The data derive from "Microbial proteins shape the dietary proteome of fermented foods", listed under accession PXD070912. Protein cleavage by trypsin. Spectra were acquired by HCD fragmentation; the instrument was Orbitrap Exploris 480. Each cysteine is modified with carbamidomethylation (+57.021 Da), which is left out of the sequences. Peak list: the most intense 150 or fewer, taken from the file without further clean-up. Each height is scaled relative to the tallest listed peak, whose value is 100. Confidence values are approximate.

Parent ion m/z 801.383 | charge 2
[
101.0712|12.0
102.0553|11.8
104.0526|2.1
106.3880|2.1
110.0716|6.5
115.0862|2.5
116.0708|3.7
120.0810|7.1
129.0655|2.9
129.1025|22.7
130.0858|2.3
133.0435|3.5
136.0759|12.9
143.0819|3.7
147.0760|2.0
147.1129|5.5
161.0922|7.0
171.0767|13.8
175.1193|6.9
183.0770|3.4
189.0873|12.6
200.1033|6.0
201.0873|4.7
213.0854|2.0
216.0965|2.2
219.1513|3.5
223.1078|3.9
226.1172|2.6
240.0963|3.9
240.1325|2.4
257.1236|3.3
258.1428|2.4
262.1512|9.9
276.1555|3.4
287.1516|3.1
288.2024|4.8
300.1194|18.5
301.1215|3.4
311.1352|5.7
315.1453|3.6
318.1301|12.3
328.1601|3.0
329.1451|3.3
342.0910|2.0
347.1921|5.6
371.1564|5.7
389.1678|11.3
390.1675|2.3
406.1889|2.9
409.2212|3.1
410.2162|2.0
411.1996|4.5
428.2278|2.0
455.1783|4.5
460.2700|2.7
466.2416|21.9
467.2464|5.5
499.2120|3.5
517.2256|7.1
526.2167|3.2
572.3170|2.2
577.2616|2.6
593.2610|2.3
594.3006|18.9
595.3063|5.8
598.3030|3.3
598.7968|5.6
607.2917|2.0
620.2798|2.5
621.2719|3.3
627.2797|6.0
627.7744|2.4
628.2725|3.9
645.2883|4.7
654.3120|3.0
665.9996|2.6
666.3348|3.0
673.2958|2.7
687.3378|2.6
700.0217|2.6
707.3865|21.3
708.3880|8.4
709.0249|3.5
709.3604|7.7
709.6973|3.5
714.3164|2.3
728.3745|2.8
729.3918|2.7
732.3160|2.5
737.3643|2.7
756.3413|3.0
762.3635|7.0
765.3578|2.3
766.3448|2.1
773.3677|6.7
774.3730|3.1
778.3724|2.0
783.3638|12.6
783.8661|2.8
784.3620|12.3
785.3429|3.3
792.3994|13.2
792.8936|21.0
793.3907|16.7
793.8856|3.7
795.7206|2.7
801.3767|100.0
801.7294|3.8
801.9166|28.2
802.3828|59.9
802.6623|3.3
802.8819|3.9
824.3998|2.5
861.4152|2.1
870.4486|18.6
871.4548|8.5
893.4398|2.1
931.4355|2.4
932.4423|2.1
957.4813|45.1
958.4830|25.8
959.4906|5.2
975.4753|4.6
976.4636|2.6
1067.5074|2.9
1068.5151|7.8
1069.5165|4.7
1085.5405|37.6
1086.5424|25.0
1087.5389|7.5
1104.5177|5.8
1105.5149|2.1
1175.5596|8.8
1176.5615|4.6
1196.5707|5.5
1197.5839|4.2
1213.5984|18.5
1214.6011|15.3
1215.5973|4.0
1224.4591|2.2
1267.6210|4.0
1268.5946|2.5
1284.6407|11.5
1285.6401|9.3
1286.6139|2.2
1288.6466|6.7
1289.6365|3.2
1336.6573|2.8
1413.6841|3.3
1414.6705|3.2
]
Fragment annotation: y1 +R = 175.12, y2 +S = 262.15, y3 +F = 409.22, y4 +G = 466.24, y5 +Q = 594.30, y6 +L = 707.39, y7 +Y = 870.45, y8 +S = 957.48, y9 +Q = 1085.54, y10 +Q = 1213.60, y11 +A = 1284.64, y12 +E = 1413.68, b2 +ST = 189.09, b3 +E = 318.13, b4 +A = 389.17, b5 +Q = 517.23, b6 +Q = 645.29, b7 +S = 732.32, y9-NH3 = 1068.52, y10-NH3 = 1196.57, y10-H2O^2 = 598.30, b2-H2O = 171.08, b3-H2O = 300.12, b4-H2O = 371.16, b5-H2O = 499.21, b6-H2O = 627.28, a2 = 161.09, int(EA-H2O) = 183.08, int(AQ) = 200.10, int(EA) = 201.09, int(QS) = 216.10, int(QQ) = 257.12, int(EAQ-H2O) = 311.14, int(AQQ) = 328.16, int(EAQ) = 329.15, imm Q = 101.07, imm E = 102.06, imm F = 120.08, imm Y = 136.08, b3-H2O+i = 301.12, b4+i = 390.17, y4+i = 467.25, y5+i = 595.31, y6+i = 708.39, y7+i = 871.45, y8+i = 958.48, y8+2i = 959.49, y9-NH3+i = 1069.52, y9+i = 1086.54, y9+2i = 1087.54, y10-NH3+i = 1197.58, y10+i = 1214.60, y10+2i = 1215.60, y11+i = 1285.64
Top candidate: STEAQQSYLQGFSR
Posterior probability: 0.99
Other possibilities: -
Elemental formula: C68H104N20O25; Calculated monoisotopic mass: 1600.7481 Da; Share of listed intensity explained: 49%; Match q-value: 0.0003; Termini: one end was not made by the enzyme